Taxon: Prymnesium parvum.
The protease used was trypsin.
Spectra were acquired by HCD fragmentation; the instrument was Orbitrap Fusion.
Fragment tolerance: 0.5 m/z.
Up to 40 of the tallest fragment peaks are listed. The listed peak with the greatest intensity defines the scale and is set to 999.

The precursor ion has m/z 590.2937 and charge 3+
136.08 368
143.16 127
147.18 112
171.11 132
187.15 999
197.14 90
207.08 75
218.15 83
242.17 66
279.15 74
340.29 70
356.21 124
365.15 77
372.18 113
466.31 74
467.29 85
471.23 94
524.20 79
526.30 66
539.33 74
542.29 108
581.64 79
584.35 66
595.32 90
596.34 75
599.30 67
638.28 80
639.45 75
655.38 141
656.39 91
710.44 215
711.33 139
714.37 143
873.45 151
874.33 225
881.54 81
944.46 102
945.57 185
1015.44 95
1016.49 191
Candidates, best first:
* IGENAVAVAAYDETFAK, probability 99%
Mods: none
Chemical formula: C79H121N19O27
Monoisotopic mass: 1767.8679 Da
Error: -4.9 ppm
Bond coverage: 12 of 16
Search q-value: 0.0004
Protein: PCI domain-containing protein (AB1Y20_000231, A0AB34K7W8)
Taxon: Prymnesium parvum
Residues whose order the peaks leave open: I1-G2, E3-V6
Annotation:
136.08,imm(Y)
143.16,a2
147.18,y1
171.11,b2
218.15,y2
365.15,y3
466.31,y4
467.29,b5-18
584.35,b6
595.32,y5
638.28,b7-17
655.38,b7
710.44,y6
873.45,y7
944.46,y8
1015.44,y9